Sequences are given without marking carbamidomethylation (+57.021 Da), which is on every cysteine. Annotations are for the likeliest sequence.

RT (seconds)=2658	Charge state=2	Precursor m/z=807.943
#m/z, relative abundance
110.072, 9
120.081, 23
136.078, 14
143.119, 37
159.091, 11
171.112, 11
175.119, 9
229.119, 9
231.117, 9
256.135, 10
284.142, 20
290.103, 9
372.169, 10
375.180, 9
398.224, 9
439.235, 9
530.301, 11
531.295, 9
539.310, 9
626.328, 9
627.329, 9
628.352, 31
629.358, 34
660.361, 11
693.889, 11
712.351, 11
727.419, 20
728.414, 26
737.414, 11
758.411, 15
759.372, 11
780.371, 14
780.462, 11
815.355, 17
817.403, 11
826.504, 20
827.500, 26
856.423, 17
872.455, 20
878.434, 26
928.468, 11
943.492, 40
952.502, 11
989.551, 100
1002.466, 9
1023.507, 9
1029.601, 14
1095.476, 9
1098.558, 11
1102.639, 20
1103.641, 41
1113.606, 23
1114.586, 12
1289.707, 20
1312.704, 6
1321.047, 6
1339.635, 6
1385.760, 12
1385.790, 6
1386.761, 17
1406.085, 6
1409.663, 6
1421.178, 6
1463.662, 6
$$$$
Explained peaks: y1 = 175.119 | y4 = 531.295 | y5 = 628.352 | y6 = 727.419 | y7 = 826.504 | y8 = 989.551 | y9 = 1102.639 | y11 = 1385.760 | b6 = 626.328 | imm. Y = 136.078 | imm. W = 159.091 | y11 isotope = 1386.761
Best match: AASPWLYVVPWGIR, probability 99%
Modifications: none
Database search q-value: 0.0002
Protein: Beta-glucosidase (CEY00_Acc24746, A0A2R6PWK1)
Location: 364-377
Precursor neutral mass: 1613.871 Da
Order taken from the database: A1-S3, P4-W5, W11-I13

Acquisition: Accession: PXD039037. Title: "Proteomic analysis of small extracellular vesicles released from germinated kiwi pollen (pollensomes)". The origin of the sample is Actinidia chinensis. Proteins were subjected to digestion with trypsin. The instrument in this experiment was TripleTOF 6600.